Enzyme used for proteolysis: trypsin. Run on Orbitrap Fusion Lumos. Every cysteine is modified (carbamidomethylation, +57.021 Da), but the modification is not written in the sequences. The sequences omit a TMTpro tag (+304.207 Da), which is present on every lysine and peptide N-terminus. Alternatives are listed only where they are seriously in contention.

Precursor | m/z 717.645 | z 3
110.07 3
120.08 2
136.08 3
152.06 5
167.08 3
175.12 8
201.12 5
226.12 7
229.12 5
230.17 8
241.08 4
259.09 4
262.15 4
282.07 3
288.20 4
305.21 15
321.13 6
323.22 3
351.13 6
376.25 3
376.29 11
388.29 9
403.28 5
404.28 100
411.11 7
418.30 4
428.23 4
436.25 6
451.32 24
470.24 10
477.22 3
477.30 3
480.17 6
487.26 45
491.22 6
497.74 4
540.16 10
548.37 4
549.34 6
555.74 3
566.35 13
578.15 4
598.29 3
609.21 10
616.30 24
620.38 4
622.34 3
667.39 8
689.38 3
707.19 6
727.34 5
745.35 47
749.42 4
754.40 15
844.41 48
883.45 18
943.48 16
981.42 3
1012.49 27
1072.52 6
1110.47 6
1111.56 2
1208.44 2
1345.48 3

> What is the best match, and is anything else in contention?
VPS(ph)S(ph)DEEVVEEPQSR [secure, 99%]

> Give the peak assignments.
175.12 = y1, 201.12 = internal EV-CO, 226.12 = internal PQ, 229.12 = internal EV, 241.08 = internal EE-H2O, 259.09 = internal EE, 262.15 = y2, 305.21 = whole tag, 376.29 = a1, 404.28 = b1, 470.24 = y4-NH3, 487.26 = y4, 598.29 = y5-H2O, 616.30 = y5, 727.34 = y6-H2O, 745.35 = y6, 844.41 = y7, 943.48 = y8, 981.42 = b6-H3PO4, 1072.52 = y9, 1110.47 = b7-H3PO4, 1208.44 = b7

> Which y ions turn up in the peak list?
y1, y2, y4, y5, y6, y7, y8 and y9.